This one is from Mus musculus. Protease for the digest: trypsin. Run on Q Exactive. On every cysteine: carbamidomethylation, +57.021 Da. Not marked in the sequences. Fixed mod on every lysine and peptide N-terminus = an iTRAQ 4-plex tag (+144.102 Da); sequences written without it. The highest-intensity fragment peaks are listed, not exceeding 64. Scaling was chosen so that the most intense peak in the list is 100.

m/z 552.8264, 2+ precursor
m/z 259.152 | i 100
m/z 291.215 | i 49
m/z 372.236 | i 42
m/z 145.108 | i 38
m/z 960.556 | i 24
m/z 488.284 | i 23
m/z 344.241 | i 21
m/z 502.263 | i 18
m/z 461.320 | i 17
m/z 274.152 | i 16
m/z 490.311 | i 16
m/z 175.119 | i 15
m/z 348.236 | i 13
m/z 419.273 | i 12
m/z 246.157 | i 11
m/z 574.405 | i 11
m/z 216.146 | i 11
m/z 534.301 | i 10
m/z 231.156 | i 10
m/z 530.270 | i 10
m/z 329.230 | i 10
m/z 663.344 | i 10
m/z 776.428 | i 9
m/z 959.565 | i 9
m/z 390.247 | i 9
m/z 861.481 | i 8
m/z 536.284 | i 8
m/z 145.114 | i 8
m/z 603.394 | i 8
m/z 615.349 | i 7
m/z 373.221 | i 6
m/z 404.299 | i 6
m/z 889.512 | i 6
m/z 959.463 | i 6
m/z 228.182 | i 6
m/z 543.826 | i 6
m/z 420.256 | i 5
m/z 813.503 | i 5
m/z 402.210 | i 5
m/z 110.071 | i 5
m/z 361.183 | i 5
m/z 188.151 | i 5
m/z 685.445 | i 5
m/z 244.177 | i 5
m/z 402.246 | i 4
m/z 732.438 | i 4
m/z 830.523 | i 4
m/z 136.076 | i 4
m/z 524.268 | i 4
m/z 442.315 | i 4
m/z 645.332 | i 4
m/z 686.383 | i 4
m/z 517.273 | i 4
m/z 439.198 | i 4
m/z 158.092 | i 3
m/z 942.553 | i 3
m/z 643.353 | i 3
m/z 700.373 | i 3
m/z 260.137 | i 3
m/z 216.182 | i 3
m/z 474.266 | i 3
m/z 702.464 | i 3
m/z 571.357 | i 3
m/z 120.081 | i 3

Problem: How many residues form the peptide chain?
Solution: 8 residues in total.

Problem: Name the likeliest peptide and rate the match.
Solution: VEEIAAGK
Certainty: almost certain

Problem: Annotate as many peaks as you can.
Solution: cleaved tag = 145.11 | a1 = 216.18 | b1 = 244.18 | y1 = 291.22 | y2 = 348.24 | b2 = 373.22 | y3-NH3 = 402.25 | y3 = 419.27 | a3 = 474.27 | y4 = 490.31 | b3 = 502.26 | precursor-H2O²⁺ = 543.83 | y5 = 603.39 | b4 = 615.35 | b5 = 686.38 | y6 = 732.44 | y7 = 861.48

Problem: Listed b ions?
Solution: b1, b2, b3, b4 and b5.

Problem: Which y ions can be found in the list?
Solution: y1, y2, y3, y4, y5, y6 and y7.

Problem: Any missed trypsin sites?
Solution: Zero.

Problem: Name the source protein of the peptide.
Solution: Large ribosomal subunit protein eL20 (Rpl18a, P62717), residues 129 to 136.